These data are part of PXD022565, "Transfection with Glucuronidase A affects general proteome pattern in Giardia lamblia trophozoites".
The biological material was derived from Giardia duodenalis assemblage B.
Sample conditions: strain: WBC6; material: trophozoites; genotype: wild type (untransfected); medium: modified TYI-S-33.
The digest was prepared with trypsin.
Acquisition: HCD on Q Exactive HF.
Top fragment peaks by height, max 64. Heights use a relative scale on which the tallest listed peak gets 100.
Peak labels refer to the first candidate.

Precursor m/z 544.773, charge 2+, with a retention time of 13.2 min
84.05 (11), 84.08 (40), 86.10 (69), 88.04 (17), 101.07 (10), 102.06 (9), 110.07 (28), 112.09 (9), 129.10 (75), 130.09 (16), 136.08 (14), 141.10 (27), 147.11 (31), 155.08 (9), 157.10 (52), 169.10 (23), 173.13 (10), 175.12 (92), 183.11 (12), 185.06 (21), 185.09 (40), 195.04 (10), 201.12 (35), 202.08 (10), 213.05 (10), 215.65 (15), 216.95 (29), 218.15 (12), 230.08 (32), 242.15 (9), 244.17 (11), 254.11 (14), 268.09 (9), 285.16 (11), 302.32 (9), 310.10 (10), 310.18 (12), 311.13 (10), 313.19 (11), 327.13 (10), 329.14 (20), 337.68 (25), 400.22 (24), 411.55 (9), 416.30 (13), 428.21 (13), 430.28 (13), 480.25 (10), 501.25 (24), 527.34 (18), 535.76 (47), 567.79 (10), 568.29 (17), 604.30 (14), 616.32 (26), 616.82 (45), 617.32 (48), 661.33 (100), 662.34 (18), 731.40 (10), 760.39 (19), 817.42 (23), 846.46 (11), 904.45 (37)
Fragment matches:
| m/z | ion |
|---|---|
| 175.12 | y1 |
| 604.30 | y6 |
| 661.33 | y7 |
| 760.39 | y8 |
| 817.42 | y9 |
| 904.45 | y10 |
| 501.25 | y11^2+ |
| 185.09 | b2 |
| 329.14 | b4 |
| 428.21 | b5 |
| 254.11 | b3-H2O |
| 311.13 | b4-H2O |
| 157.10 | a2 |
| 400.22 | a5 |
| 535.76 | precursor-H2O^2+ |
| 202.08 | internal GGS |
| 112.09 | immonium R-NH3 |
Best candidate: SPSGVGGSTPSR
Posterior probability: 0.90
PTMs: none
Molecular formula: C43H73N15O18
Theoretical neutral mass: 1087.5258 Da
Explained intensity: 37%
Backbone bonds with an ion: 7 of 11
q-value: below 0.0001
Order taken from the database: G7-S11